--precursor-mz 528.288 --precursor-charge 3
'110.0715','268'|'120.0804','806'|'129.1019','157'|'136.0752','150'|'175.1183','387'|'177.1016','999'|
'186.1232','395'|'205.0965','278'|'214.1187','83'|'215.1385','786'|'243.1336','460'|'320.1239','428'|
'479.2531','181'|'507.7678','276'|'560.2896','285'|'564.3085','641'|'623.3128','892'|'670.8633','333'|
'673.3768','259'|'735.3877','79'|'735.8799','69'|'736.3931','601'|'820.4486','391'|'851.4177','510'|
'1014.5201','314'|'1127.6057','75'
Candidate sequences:
1. IENVLGHFLHFTR	0.99
Modified residues: none
Calculated mass: 1581.8416 Da
Bonds covered: 9 of 12
Source protein: Rhs-related protein (PP_3108, Q88I91)
Location: 358-370
Taxon: Pseudomonas putida
Stretches of unproven order: N3-V4, H10-T12
Peak identities: immonium H at 110.0715, immonium F at 120.0804, y1 at 175.1183, int(NV-CO) at 186.1232, int(NV) at 214.1187, a2 at 215.1385, b2 at 243.1336, y7++ at 479.2531, y8++ at 507.7678, y4 at 560.2896, y9++ at 564.3085, y11++ at 670.8633, y5 at 673.3768, y12++ at 735.3877, y6 at 820.4486, y8 at 1014.5201, y9 at 1127.6057

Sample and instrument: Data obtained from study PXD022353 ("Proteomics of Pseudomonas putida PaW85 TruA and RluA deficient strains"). Sample organism: Pseudomonas putida KT2440. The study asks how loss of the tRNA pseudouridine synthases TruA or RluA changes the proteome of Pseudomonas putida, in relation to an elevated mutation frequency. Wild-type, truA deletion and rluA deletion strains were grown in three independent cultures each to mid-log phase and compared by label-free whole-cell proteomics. Proteins were cut into peptides with trypsin. MS used: LTQ Orbitrap XL.